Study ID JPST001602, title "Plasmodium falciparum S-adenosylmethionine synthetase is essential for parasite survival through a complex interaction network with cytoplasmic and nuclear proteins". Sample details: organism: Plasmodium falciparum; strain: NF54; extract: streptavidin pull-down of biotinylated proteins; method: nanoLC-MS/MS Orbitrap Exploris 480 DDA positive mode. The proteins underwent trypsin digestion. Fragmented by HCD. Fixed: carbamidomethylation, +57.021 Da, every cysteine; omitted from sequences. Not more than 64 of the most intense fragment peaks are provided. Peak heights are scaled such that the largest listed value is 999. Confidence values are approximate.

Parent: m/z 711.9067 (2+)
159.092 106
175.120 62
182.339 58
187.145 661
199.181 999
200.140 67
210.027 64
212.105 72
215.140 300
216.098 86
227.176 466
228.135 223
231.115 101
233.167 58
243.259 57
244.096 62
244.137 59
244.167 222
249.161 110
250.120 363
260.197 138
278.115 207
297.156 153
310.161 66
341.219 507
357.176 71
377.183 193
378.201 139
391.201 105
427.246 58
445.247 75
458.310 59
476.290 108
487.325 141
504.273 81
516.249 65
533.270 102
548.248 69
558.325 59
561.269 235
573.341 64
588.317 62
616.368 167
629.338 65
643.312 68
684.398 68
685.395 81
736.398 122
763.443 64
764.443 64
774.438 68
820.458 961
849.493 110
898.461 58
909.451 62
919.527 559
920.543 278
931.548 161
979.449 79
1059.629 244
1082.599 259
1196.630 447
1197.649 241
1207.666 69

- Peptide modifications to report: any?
  No, there is none to report.

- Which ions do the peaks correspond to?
  y2 260.20, y4 487.33, y5 616.37, y6 763.44, y7 820.46, y8 919.53, y9 1082.60, y10 1196.63, b2 227.18, b3 341.22, a2 199.18, LN-CO internal 200.14, LN internal 228.14, NY-CO internal 250.12, NY internal 278.12, ENL internal 357.18, NYV internal 377.18, LNY internal 391.20

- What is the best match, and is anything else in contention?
  LLNYVGFENLIK [0.99]

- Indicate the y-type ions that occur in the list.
  y2, y4, y5, y6, y7, y8, y9 and y10.

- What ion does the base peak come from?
  The signal at m/z 199.181 is annotated a2: the first 2 residues (LL), charge 1+, minus CO.